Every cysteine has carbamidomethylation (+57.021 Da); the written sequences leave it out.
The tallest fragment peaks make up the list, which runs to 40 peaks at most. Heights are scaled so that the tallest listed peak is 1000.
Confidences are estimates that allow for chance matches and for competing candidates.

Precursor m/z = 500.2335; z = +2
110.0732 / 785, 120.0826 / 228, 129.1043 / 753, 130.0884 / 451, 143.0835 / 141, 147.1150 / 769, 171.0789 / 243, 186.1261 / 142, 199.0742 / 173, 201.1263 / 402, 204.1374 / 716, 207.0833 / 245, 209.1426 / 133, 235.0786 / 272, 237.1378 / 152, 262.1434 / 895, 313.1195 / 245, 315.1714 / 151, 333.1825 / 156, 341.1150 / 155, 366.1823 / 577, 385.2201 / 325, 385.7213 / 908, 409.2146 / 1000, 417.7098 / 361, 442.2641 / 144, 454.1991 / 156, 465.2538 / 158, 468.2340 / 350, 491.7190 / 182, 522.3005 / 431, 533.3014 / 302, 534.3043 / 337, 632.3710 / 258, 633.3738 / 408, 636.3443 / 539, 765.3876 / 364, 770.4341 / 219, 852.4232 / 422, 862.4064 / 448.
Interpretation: M(ox)SENIFDK
Chance of being right: 0.99
Modifications: oxidation on M1; Molecular formula: C42H66N10O16S; Precursor error: +14.5 ppm; Source protein: Acyl carrier protein (acpA, A0A1D2KVW7); Protein positions: 1-8; Protein's organism: Brochothrix thermosphacta; Neutral mass: 998.452 Da; Residues whose order the peaks leave open: none
Assignments: [(147.12, "y1 +K"), (262.14, "y2 +D"), (409.21, "y3 +F"), (522.30, "y4 +I"), (636.34, "y5 +N"), (765.39, "y6 +E"), (852.42, "y7 +S"), (235.08, "b2 +M(ox)S"), (129.10, "y1-H2O"), (130.09, "y1-NH3"), (417.71, "y7-H2O++"), (171.08, "b2-CH4SO"), (207.08, "a2"), (468.23, "precursor-CH4SO++"), (491.72, "precursor-NH3++"), (120.08, "imm F")]
Probably co-isolated: DLHVSIEGK (2+), giving y2 204.14, y3 333.18, b3 366.18, b4 465.25, y5 533.30, y6 632.37

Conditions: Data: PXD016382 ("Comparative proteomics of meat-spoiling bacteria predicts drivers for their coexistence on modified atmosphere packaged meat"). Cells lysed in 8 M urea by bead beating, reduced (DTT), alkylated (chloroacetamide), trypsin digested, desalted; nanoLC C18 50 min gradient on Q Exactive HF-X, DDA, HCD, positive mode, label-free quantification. Sample conditions: material: bacterial cells; medium: meat simulation medium; time: exponential growth phase. Protein digestion was performed with trypsin. How were the spectra acquired? On Q Exactive HF-X, using HCD.